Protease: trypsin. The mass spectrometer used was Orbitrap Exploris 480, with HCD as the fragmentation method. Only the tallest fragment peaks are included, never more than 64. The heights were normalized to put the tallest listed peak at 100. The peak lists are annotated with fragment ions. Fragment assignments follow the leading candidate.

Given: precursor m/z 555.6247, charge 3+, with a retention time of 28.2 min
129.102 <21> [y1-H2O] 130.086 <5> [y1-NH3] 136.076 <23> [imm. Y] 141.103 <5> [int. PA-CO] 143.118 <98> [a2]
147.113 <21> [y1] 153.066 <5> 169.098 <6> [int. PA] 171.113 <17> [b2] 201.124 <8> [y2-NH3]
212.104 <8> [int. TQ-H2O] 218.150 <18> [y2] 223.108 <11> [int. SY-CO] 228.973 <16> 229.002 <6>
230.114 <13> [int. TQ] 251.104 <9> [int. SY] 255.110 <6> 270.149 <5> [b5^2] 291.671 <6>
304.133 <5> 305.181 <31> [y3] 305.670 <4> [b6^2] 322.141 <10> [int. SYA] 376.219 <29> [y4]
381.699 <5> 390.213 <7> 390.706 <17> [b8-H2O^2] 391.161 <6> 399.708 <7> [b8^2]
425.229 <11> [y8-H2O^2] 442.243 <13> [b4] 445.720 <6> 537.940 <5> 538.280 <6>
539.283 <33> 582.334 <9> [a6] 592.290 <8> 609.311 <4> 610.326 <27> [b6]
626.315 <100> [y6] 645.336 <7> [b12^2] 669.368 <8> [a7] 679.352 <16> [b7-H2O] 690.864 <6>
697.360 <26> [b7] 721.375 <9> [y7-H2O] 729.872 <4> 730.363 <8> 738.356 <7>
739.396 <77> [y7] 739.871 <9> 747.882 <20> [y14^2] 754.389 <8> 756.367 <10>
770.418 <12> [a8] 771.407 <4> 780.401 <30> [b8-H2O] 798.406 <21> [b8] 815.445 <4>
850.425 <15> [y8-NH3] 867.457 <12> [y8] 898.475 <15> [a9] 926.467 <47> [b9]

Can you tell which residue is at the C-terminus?
Lysine, written K.

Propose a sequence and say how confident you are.
GIDRPASTQLSYASAK
Confidence: 99%